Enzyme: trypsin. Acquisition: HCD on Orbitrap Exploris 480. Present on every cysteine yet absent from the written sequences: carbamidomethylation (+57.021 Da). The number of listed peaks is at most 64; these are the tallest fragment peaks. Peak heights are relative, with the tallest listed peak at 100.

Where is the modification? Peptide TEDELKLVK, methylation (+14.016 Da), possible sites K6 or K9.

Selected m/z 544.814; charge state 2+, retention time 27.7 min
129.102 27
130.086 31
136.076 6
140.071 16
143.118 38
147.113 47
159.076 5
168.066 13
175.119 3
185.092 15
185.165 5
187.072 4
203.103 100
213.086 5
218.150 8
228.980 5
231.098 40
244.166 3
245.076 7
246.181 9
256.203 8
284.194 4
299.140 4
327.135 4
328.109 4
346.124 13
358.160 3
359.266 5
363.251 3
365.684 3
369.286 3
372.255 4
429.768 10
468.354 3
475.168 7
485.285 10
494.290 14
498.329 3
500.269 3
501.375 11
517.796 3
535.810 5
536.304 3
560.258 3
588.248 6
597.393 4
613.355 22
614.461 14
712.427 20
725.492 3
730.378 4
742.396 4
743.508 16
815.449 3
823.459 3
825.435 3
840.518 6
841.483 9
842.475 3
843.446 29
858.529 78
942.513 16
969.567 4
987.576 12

The observation of y1 at 147.113, b7 at 843.446 and b8 at 942.513 is consistent with K6 and inconsistent with K9. Localized to K6: TEDELK[Methyl]LVK.

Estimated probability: 0.90
Peak identities: 147.11 y1 +K, 246.18 y2 +V, 359.27 y3 +L, 501.38 y4 +K[Methyl], 614.46 y5 +L, 743.51 y6 +E, 372.26 y6²⁺, 858.53 y7 +D, 429.77 y7²⁺, 987.58 y8 +E, 494.29 y8²⁺, 231.10 b2 +TE, 346.12 b3 +D, 475.17 b4 +E, 588.25 b5 +L, 365.68 b6²⁺ +K[Methyl], 843.45 b7 +L, 942.51 b8 +V, 129.10 y1-H2O, 130.09 y1-NH3, 725.49 y6-H2O, 363.25 y6-H2O²⁺, 840.52 y7-H2O, 969.57 y8-H2O, 485.29 y8-H2O²⁺, 213.09 b2-H2O, 825.44 b7-H2O, 203.10 a2, 560.26 a5, 815.45 a7, 535.81 p-H2O²⁺, 536.30 p-NH3²⁺, 245.08 ED internal, 256.20 LK[Methyl] internal, 358.16 DEL internal, 369.29 LK[Methyl]L internal, 468.35 LK[Methyl]LV internal, 498.33 ELK[Methyl]L internal, 500.27 DELK[Methyl] internal